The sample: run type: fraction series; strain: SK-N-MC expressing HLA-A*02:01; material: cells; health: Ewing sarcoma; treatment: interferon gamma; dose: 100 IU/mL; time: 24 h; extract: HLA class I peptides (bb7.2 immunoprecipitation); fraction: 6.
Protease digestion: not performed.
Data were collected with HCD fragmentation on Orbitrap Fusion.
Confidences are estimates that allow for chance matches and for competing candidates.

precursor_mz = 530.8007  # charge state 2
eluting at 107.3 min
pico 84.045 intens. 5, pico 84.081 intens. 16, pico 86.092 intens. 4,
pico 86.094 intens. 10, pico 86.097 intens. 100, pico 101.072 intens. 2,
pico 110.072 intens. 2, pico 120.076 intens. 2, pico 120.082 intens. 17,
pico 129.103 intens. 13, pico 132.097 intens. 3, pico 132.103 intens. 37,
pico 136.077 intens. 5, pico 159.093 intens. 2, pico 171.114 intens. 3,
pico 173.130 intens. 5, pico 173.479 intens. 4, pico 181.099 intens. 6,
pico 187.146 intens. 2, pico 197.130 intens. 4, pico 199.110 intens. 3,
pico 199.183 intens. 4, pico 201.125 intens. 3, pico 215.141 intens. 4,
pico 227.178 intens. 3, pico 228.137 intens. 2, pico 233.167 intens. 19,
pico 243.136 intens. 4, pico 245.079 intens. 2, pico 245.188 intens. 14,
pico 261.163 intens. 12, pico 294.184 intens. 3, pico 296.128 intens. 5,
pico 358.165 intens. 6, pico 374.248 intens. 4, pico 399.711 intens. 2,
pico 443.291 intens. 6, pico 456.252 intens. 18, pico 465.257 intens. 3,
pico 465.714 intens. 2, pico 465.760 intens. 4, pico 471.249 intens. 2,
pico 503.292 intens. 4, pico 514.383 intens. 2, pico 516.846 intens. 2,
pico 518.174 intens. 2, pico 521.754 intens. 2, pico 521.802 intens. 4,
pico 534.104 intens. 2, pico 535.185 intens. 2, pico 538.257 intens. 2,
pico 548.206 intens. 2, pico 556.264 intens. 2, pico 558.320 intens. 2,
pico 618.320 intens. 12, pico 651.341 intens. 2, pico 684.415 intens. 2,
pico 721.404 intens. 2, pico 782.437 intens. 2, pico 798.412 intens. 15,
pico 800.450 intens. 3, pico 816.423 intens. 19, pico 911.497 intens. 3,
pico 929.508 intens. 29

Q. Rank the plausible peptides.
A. FILEDPTLL
ID confidence: 99%

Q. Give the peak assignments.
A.
y1 132.103
y2 245.188
y4 443.291
y5 558.320
y7 800.450
b2 261.163
b3 374.248
b4 503.292
b5 618.320
b7 816.423
b8 929.508
y2-H2O 227.178
y7-H2O 782.437
b7-H2O 798.412
b8-H2O 911.497
a2 233.167
p-H2O^2 521.802
int PT-CO 171.114
int PT-H2O 181.099
int TL-CO 187.146
int TL-H2O 197.130
int PT 199.110
int TL 215.141
int LE 243.136
int ED 245.079
int LED 358.165
int ILED 471.249
imm. E-H2O 84.045
imm. L/I 86.097
imm. F 120.082

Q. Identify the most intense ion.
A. It is imm. L/I at m/z 86.097: the immonium ion of leucine or isoleucine.